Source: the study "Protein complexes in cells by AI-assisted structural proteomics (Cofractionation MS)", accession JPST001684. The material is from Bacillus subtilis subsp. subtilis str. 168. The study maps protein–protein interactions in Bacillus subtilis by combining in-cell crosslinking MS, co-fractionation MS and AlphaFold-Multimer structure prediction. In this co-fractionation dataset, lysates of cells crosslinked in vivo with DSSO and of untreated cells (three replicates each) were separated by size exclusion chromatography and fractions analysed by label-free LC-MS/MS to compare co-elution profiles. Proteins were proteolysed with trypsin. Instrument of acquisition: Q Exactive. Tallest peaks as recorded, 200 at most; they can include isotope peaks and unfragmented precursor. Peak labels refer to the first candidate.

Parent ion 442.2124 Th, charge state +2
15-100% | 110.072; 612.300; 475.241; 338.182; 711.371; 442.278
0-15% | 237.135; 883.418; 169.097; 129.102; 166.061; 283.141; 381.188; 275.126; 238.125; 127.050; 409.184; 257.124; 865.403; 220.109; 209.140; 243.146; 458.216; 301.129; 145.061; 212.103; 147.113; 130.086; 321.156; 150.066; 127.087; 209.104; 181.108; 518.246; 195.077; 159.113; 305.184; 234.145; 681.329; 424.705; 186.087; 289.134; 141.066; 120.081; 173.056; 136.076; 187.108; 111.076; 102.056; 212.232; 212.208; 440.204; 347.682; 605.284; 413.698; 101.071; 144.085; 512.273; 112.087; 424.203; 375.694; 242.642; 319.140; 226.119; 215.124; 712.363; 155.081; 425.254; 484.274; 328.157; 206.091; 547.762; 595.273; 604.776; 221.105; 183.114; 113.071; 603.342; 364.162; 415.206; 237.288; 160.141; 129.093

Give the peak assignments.
  110.072 immonium H
  111.076 immonium H iso1
  112.087 immonium R-NH3
  136.076 immonium Y
  145.061 a2
  173.056 b2
  209.140 internal-VH-CO
  237.135 internal-VH
  275.126 internal-HH
  301.129 internal-HY
  321.156 y2-NH3
  338.182 y2
  381.188 a4
  409.184 b4
  413.698 y6++
  458.216 y3-NH3
  475.241 y3
  595.273 y4-NH3
  612.300 y4
  711.371 y5
  883.418 p

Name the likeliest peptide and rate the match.
- GDVHHYR (confidence 0.98)

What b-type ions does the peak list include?
b2 and b4.

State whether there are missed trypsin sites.
Missed sites: 0.

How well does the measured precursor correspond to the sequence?
m/z (calc) = 442.2121; error = +0.7 ppm.

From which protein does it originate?
3'-5' exoribonuclease YhaM (yhaM, O07521), residues 71 to 77.